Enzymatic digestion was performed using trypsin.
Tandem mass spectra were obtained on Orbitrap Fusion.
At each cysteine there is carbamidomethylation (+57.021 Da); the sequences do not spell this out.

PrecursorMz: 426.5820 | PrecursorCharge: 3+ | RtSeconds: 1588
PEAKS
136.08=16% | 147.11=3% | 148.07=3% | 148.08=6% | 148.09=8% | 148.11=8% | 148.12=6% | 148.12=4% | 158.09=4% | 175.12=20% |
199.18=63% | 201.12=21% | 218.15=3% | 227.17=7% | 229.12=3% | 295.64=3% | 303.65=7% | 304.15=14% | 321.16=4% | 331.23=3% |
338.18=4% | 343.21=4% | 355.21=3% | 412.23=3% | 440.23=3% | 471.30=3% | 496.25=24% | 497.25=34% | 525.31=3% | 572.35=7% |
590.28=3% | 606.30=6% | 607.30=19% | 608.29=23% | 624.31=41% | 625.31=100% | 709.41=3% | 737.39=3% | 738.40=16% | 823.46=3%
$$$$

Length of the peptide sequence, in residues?
It has 11 residues.

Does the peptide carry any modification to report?
No modifications to list.

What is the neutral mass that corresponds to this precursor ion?
From (m/z − 1.00728) × 3 we get 1276.724 Da.

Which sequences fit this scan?
DLLINHTKPAR 0.99

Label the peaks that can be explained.
175.12 (y1 +R), 343.21 (y3 +PA), 471.30 (y4 +K), 572.35 (y5 +T), 709.41 (y6 +H), 355.21 (y6^2+), 823.46 (y7 +N), 412.23 (y7^2+), 525.31 (y9^2+ +LI), 229.12 (b2 +DL), 158.09 (y1-NH3), 201.12 (a2)

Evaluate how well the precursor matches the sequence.
The calculated m/z is 426.5823, so the error is -0.8 ppm.

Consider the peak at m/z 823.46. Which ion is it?
The peak at m/z 823.46 is the ion y7, which here means the last 7 residues (NHTKPAR), charge 1+.

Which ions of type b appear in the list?
b2.